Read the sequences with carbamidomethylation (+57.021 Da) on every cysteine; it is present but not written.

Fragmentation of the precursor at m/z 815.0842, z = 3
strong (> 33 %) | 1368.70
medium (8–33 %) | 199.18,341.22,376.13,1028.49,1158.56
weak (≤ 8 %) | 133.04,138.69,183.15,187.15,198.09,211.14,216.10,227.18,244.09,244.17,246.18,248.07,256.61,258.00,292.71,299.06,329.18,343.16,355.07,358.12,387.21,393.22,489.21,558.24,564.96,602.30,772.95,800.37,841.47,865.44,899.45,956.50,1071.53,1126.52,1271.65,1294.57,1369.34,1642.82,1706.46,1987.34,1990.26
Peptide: LICSQLSSSVPLSDDSGKVEPPK
P(correct): 0.99
Next best: -
Modified residues: only the fixed ones
Calculated mass: 2442.2312 Da
Matched intensity: 74%
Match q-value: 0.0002
From protein: HEAT repeat-containing protein 3 (LOC113497036, A0A7E5VVC6)
Protein's organism: Trichoplusia ni
Ions assigned:
y2	244.17
y3	341.22
y8	841.47
y9	956.50
y10	1071.53
y11	1158.56
y12	1271.65
y13	1368.70
b2	227.18
b3	387.21
b5	602.30
a2	199.18
PL-CO internal	183.15
SQ-H2O internal	198.09
PL internal	211.14
SQ internal	216.10
CS internal	248.07
SQL internal	329.18
CSQ-H2O internal	358.12
CSQ internal	376.13
ICSQ internal	489.21
imm. C(cam)	133.04

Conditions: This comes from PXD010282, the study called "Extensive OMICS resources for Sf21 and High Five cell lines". Species in the dataset: Spodoptera frugiperda and Trichoplusia ni. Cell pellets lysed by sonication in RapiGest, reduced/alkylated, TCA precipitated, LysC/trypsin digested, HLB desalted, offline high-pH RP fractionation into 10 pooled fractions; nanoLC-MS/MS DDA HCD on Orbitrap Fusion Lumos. Sample details: strain: High Five; material: cells; extract: tryptic peptides, high pH reversed-phase prefractionated; method: MaxQuant Andromeda peak list, HCD FTMS. Digested with trypsin. The peak lists were processed by MaxQuant, which moves fragments of known charge to their 1+ m/z.